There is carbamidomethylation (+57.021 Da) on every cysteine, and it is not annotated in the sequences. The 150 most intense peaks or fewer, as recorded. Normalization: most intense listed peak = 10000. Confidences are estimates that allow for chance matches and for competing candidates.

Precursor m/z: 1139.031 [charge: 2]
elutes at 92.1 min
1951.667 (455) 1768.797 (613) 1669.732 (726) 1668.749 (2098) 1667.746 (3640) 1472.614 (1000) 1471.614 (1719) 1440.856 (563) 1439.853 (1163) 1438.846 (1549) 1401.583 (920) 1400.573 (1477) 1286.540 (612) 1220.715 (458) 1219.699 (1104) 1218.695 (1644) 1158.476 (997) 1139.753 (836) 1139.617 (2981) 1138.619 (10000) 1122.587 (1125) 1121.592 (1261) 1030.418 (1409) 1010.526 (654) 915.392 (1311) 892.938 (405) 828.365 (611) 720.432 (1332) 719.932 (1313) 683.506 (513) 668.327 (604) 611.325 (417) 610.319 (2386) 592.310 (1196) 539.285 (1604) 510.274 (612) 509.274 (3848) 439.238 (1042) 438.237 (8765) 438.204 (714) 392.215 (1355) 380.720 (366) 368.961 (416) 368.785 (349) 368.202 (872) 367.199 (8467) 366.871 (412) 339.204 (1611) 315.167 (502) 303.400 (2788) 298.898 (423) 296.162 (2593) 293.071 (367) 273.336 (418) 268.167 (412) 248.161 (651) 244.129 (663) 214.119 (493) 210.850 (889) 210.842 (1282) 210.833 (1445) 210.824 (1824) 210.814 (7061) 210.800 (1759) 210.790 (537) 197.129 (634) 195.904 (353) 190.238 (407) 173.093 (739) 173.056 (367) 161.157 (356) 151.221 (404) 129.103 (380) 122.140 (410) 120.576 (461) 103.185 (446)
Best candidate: (-17.03)-QIAAAATPVANQQDSCEFGSTK
Est. probability: 0.99
PTMs: cyclisation to pyroglutamate on the N-terminus; Monoisotopic mass: 2276.0379 Da; Intensity explained: 52%; Backbone bonds with an ion: 16 of 21; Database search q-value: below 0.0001; Protein: Phosphate carrier protein, mitochondrial (Mpcp2, Q9XZE4); Measured neutral mass: 2276.047 Da
Marked peaks: y2 (248.161), y4 (392.215), y5 (539.285), y6 (668.327), y7 (828.365), y8 (915.392), y9 (1030.418), y10 (1158.476), y11 (1286.540), y12 (1400.573), y13 (1471.614), y15 (1667.746), y16 (1768.797), b3 (296.162), b4 (367.199), b5 (438.237), b6 (509.274), b7 (610.319), y1-H2O (129.103), b7-H2O (592.310), a2 (197.129), a3 (268.167), a4 (339.204), int AT (173.093), int AAA (214.119), int AAT (244.129), int AAAT (315.167), b4 M+1 (368.202), b5 M+1 (439.238), b6 M+1 (510.274), b7 M+1 (611.325), y12 M+1 (1401.583), y13 M+1 (1472.614), y15 M+1 (1668.749)

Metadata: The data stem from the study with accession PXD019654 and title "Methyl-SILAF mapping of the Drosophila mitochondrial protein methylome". organism=Drosophila melanogaster. Peptides were generated by digestion with trypsin. The technique used to fragment the peptides was HCD.